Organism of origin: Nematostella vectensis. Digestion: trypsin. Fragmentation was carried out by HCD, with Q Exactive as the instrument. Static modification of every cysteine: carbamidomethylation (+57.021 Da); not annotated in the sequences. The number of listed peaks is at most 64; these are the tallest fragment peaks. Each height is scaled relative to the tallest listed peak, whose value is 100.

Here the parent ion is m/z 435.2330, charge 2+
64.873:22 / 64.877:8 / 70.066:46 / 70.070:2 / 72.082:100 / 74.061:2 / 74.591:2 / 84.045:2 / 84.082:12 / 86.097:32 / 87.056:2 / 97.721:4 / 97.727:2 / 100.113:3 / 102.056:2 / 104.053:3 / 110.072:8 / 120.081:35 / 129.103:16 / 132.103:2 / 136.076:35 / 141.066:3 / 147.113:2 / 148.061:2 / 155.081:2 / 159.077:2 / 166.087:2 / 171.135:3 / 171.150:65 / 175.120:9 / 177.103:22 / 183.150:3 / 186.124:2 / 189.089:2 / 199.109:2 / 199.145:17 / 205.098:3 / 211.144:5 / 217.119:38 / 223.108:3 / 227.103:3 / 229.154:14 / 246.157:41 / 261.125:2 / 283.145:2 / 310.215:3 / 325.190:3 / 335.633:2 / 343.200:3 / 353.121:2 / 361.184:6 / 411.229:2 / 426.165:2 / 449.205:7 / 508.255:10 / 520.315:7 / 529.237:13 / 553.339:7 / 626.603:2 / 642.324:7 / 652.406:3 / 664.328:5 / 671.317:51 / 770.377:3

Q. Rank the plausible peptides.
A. VVYFDAR
ID confidence: 99%

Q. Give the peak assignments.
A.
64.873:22 unknown / 64.877:8 unknown / 70.066:46 unknown / 70.070:2 unknown / 72.082:100 V immonium / 74.061:2 unknown / 74.591:2 unknown / 84.045:2 unknown / 84.082:12 unknown / 86.097:32 unknown / 87.056:2 unknown / 97.721:4 unknown / 97.727:2 unknown / 100.113:3 unknown / 102.056:2 unknown / 104.053:3 unknown / 110.072:8 unknown / 120.081:35 F immonium / 129.103:16 unknown / 132.103:2 unknown / 136.076:35 Y immonium / 141.066:3 unknown / 147.113:2 unknown / 148.061:2 unknown / 155.081:2 unknown / 159.077:2 unknown / 166.087:2 unknown / 171.135:3 unknown / 171.150:65 a2 / 175.120:9 y1 / 177.103:22 unknown / 183.150:3 unknown / 186.124:2 unknown / 189.089:2 unknown / 199.109:2 unknown / 199.145:17 b2 / 205.098:3 unknown / 211.144:5 unknown / 217.119:38 unknown / 223.108:3 unknown / 227.103:3 unknown / 229.154:14 unknown / 246.157:41 y2 / 261.125:2 unknown / 283.145:2 unknown / 310.215:3 unknown / 325.190:3 unknown / 335.633:2 unknown / 343.200:3 unknown / 353.121:2 unknown / 361.184:6 y3 / 411.229:2 unknown / 426.165:2 int. YFD / 449.205:7 unknown / 508.255:10 y4 / 520.315:7 unknown / 529.237:13 unknown / 553.339:7 unknown / 626.603:2 unknown / 642.324:7 unknown / 652.406:3 unknown / 664.328:5 unknown / 671.317:51 y5 / 770.377:3 unknown

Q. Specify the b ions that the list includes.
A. b2.